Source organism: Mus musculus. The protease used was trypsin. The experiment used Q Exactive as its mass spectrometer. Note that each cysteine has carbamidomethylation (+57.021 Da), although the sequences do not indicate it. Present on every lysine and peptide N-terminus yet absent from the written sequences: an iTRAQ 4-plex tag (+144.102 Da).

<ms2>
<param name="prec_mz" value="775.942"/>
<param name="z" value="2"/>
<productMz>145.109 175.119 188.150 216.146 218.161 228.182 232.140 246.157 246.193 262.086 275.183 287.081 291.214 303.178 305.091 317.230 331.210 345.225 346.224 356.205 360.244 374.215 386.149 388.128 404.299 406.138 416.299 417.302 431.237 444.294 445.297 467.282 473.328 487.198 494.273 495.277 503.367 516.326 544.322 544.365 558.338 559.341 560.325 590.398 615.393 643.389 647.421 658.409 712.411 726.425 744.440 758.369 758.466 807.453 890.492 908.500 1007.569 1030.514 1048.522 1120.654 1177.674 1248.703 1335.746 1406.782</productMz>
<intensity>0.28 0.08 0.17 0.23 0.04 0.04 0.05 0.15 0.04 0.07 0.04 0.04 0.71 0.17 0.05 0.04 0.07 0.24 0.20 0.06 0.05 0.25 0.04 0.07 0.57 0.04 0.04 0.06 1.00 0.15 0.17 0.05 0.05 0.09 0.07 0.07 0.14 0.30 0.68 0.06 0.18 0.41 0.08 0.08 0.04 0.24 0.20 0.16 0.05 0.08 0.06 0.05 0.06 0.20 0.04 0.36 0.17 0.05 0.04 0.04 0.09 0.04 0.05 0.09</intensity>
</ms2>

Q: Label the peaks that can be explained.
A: 291.21 -> y1 +K, 404.30 -> y2 +L, 503.37 -> y3 +V, 590.40 -> y4 +S, 647.42 -> y5 +G, 807.45 -> y6 +C, 908.50 -> y7 +T, 1007.57 -> y8 +V, 1120.65 -> y9 +L, 1177.67 -> y10 +G, 1248.70 -> y11 +A, 1335.75 -> y12 +S, 216.15 -> b1 +A, 303.18 -> b2 +S, 374.22 -> b3 +A, 431.24 -> b4 +G, 544.32 -> b5 +L, 643.39 -> b6 +V, 744.44 -> b7 +T, 1048.52 -> b10 +CGS, 890.49 -> y7-H2O, 495.28 -> y8-H2O++, 356.21 -> b3-H2O, 726.43 -> b7-H2O, 1030.51 -> b10-H2O, 188.15 -> a1, 275.18 -> a2, 346.22 -> a3, 516.33 -> a5, 615.39 -> a6, 262.09 -> int(TC), 287.08 -> int(CGS-H2O), 305.09 -> int(CGS), 406.14 -> int(TCGS), 145.11 -> cleaved tag

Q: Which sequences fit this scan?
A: ASAGLVTCGSVLK
Chance of being right: 99%
Other candidates: none in contention

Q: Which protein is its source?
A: Stromal cell-derived factor 2-like protein 1 (Sdf2l1, Q9ESP1), residues 31 to 43.